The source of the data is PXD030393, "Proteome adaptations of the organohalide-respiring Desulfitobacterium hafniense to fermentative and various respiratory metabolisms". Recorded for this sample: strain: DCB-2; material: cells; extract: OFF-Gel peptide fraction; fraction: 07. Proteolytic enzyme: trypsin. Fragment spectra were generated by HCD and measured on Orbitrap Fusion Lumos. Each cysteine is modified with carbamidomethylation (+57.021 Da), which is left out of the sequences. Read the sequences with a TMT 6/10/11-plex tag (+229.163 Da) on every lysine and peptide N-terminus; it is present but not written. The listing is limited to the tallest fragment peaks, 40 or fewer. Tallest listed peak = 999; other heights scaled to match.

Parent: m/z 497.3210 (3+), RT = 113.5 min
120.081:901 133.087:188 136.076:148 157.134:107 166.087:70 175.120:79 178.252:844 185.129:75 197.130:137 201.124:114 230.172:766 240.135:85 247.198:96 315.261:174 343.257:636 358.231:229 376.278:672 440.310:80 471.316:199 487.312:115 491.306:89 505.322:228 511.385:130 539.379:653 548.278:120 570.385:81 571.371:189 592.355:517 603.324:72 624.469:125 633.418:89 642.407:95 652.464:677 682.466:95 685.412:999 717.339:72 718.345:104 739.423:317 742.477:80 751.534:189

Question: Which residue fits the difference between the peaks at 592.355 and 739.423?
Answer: With a residue mass of 147.068, phenylalanine (F) matches the gap of 147.068.

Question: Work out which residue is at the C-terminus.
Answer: Lysine, written K.

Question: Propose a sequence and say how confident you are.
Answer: LPVLVFSEK
P(correct): 99%

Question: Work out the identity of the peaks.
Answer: {"imm F": 120.081, "PV internal": 197.130, "whole tag": 230.172, "a1": 315.261, "b1": 343.257, "y1": 376.278, "b2": 440.310, "y2-H2O": 487.312, "y2": 505.322, "a3": 511.385, "b3": 539.379, "y3": 592.355, "a4": 624.469, "b4": 652.464, "y4": 739.423, "b5": 751.534}